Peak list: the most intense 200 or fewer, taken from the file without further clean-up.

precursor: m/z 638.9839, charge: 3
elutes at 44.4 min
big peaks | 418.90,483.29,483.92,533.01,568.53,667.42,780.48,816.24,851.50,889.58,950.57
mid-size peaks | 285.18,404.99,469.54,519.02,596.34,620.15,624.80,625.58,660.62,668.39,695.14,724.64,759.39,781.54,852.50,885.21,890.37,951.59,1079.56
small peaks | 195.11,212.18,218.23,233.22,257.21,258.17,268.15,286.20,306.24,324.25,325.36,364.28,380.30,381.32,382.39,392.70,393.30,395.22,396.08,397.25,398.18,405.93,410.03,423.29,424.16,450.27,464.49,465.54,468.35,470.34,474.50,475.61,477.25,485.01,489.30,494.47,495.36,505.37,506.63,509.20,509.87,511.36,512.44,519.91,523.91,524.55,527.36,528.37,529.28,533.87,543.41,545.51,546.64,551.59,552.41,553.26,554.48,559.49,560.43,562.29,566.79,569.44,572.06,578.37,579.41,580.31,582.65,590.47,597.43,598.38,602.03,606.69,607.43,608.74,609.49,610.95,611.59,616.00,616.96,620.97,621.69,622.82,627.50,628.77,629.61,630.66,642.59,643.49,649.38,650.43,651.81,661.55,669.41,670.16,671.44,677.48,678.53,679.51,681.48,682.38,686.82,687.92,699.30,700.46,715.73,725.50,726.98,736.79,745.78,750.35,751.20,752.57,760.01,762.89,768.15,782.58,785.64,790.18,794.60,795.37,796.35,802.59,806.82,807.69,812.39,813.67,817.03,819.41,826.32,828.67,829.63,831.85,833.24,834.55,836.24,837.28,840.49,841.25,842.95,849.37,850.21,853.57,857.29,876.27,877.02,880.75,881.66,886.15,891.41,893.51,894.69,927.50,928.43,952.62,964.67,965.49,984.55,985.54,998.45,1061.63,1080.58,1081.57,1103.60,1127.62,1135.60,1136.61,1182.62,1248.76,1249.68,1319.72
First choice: HFIEDGHEVALAQSYAK
Chance of being right: 99%
Theoretical neutral mass: 1913.9272 Da; Bond coverage: 15 of 16; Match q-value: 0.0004; Order taken from the database: D5-G6
Fragment annotation: 568.53 -> b10++; 533.01 -> b9++; 816.24 -> y15++; 483.29 -> b8++; 851.50 -> y8+; 667.42 -> y6+; 780.48 -> y7+; 950.57 -> y9+; 889.58 -> y16++; 418.90 -> b7++; 624.80 -> b11++; 285.18 -> b2+; 660.62 -> b12++; 852.50 -> y8+ iso1; 885.21 -> b16++; 1079.56 -> y10+; 951.59 -> y9+ iso1; 596.34 -> y5+; 781.54 -> y7+ iso1; 668.39 -> y6+ iso1; 724.64 -> b13++; 695.14 -> y13++; 768.15 -> b14++; 380.30 -> b3-H2O+; 1080.58 -> y10+ iso1; 468.35 -> y4+; 257.21 -> a2+; 699.30 -> b6+; 597.43 -> y5+ iso1; 398.18 -> b3+; 527.36 -> b4+; 700.46 -> b6+ iso1; 218.23 -> y2+; 528.37 -> b4+ iso1

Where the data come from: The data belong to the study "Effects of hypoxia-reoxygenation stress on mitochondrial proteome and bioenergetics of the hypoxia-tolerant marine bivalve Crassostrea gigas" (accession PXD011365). The sample originates from Magallana gigas. The sample: material: gill mitochondria. The protease used was trypsin. Dissociation method: CID. MS2 resolution: low (0.5 m/z tolerance).